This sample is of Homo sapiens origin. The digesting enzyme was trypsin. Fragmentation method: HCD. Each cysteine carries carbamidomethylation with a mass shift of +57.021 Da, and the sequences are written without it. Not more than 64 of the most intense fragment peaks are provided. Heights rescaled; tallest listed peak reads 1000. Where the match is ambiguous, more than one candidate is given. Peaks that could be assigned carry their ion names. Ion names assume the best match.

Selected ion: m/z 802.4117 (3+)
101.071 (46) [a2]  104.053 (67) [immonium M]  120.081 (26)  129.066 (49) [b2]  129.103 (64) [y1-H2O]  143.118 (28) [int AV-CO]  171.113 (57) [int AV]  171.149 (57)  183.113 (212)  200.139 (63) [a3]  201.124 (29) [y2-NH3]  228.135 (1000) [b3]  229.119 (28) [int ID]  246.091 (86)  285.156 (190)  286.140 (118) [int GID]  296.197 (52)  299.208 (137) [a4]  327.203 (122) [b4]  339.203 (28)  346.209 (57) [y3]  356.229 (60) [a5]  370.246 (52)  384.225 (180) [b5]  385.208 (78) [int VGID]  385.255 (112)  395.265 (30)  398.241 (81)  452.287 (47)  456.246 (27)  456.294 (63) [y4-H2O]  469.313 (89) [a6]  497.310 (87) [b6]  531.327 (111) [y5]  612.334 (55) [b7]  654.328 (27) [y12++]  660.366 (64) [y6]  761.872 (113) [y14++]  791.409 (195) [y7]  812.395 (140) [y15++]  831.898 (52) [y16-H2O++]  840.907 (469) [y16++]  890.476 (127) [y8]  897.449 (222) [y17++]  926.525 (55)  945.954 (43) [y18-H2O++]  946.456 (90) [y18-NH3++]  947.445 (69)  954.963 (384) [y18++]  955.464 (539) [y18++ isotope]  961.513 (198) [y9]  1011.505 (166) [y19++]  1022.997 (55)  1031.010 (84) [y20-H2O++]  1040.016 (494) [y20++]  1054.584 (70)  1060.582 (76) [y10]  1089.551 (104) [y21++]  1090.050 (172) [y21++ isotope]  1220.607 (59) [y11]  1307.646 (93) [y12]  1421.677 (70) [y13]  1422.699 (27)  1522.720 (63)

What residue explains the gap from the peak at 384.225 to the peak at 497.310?
The spacing comes out at 113.085. That corresponds to leucine or isoleucine (L/I), residue mass 113.084.

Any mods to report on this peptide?
No modification to report.

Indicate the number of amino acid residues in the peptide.
24 residues.

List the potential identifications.
GAVVGIDLGTTNSCVAVMEGKQAK (99%)

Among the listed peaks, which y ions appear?
y3, y5, y6, y7, y8, y9, y10, y11, y12, y13, y14, y15, y16, y17, y18, y19, y20 and y21.

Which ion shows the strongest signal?
The signal at m/z 228.135 is annotated b3: the first 3 residues (GAV), charge 1+.

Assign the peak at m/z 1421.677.
At m/z 1421.677 the ion is y13, which denotes the last 13 residues (NSCVAVMEGKQAK), charge 1+.